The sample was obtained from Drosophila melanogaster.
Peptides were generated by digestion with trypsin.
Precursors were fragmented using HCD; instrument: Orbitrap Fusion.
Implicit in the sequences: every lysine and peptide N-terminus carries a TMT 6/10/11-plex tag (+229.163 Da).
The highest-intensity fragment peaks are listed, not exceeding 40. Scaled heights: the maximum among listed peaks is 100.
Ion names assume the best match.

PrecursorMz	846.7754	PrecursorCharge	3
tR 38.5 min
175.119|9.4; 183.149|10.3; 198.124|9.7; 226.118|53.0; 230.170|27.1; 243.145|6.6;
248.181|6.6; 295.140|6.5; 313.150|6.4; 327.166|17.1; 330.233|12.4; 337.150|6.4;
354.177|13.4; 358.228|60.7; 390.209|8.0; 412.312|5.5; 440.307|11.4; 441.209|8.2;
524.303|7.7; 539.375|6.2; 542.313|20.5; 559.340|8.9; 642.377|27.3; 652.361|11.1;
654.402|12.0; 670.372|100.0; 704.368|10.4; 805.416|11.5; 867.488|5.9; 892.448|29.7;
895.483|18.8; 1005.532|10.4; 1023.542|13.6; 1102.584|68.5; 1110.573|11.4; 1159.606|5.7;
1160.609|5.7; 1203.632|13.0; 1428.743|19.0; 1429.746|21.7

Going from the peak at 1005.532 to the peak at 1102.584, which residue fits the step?
Gap of 97.052 observed, consistent with residue mass 97.053 for proline (P).

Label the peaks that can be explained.
175.119 y1 +R; 390.209 y3 +SQ; 704.368 y6 +SNL; 805.416 y7 +T; 892.448 y8 +S; 1005.532 y9 +L; 1102.584 y10 +P; 1203.632 y11 +T; 1428.743 y13 +PQ; 358.228 b1 +Q; 542.313 b3 +PS; 670.372 b4 +Q; 895.483 b6 +PQ; 1023.542 b7 +Q; 1110.573 b8 +S; 243.145 y4-H2O 2+; 524.303 b3-H2O; 652.361 b4-H2O; 330.233 a1; 642.377 a4; 867.488 a6; 198.124 int. QP-CO; 226.118 int. QP; 295.140 int. PSQ-H2O; 313.150 int. PSQ; 327.166 int. PQT; 354.177 int. QPQ; 441.209 int. SQPQ; 230.170 tag ion; 1429.746 y13 M+1

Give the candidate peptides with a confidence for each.
QPSQPQQSPQTPLSTSNLSQR
Estimated confidence: 99%